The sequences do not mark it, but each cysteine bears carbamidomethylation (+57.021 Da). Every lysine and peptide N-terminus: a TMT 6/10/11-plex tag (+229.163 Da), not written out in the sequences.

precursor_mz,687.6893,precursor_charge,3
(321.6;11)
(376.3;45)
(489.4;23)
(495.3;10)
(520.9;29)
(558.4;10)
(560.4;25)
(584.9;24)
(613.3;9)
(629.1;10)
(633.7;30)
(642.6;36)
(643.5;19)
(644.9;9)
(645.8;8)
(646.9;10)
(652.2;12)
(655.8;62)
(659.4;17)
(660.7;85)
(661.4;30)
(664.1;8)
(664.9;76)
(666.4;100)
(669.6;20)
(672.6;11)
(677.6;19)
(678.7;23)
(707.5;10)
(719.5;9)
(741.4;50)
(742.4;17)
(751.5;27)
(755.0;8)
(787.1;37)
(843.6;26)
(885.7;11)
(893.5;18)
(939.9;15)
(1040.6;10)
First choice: AGHM(+15.99)VPSDQGEM(+15.99)ALK [0.99]
PTMs: oxidation on M4 and oxidation on M12
Chemical formula: C81[13C]8H147N21[15N]2O28S2
Precursor error: +1.2 ppm
Explained intensity: 44%
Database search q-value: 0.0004
Observed mass: 2060.046 Da
Fragment ions: 376.3: y1+; 489.4: y2+; 560.4: y3+; 707.5: y4+; 893.5: y6+; 660.7: y10++; 495.3: b3+; 741.4: b5+; 1040.6: b8+; 520.9: b8++; 584.9: b9++; 613.3: b10++; 751.5: b12++; 787.1: b13++; 843.6: b14++ or y13-H2O++; 742.4: b5+ M+1

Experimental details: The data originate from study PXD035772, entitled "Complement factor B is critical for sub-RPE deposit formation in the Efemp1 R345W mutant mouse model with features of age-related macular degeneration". The sample comes from Mus musculus. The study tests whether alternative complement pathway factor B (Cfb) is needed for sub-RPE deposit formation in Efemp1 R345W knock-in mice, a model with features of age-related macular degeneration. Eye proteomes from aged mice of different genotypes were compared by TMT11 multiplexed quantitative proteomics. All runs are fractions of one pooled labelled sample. Proteins were proteolysed with trypsin. Precursors were fragmented using CID; instrument: Orbitrap Fusion Lumos. Fragments were measured at unit resolution, so match them within 0.5 m/z.